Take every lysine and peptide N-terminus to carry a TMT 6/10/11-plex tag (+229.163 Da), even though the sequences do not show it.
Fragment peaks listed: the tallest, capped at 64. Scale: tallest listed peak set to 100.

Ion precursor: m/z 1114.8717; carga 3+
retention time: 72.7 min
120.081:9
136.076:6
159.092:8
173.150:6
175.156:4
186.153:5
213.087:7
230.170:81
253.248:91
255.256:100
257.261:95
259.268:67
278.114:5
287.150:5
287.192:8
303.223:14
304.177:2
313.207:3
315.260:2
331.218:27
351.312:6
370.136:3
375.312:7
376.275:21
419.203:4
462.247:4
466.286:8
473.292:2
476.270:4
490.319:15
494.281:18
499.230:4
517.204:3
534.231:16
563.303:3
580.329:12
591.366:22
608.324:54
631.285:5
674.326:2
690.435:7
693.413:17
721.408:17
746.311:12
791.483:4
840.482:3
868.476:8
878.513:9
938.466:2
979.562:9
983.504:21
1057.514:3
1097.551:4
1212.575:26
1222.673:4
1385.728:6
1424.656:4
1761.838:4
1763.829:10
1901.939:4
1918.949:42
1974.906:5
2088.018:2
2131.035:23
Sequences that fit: {"TYNIFDNDPDFRDDYGWTSTVTNK": 0.99}
Elemental formula: C144[13C]8H218N34[15N]2O49
Theoretical neutral mass: 3341.5882 Da
Matched intensity: 56%
Protein's organism: Pisum sativum
Order not fixed by the main ion series: P9-D10, F11-D14, G16-W17
Ions assigned: 120.081 = imm(F); 136.076 = imm(Y); 159.092 = imm(W); 213.087 = int(DP); 230.170 = intact tag; 278.114 = int(YN); 303.223 = a1; 304.177 = int(FR); 331.218 = b1; 376.275 = y1; 419.203 = int(DFR); 466.286 = a2; 473.292 = y2-17; 476.270 = b2-18; 490.319 = y2; 494.281 = b2; 534.231 = int(DFRD); 580.329 = a3; 591.366 = y3; 608.324 = b3; 631.285 = int(PDFRD); 690.435 = y4; 693.413 = a4; 721.408 = b4; 746.311 = int(PDFRDD); 791.483 = y5; 840.482 = a5; 868.476 = b5; 878.513 = y6; 979.562 = y7; 983.504 = b6; 1057.514 = y16-17(2+); 1097.551 = b7; 1212.575 = b8; 1222.673 = y9; 1385.728 = y10; 1424.656 = b10; 1901.939 = y14-17; 1918.949 = y14; 2131.035 = y16

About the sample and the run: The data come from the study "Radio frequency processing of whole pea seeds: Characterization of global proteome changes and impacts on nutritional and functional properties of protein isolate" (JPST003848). Sample origin: Lathyrus oleraceus subsp. oleraceus. The protease here was trypsin. Source instrument: Q Exactive.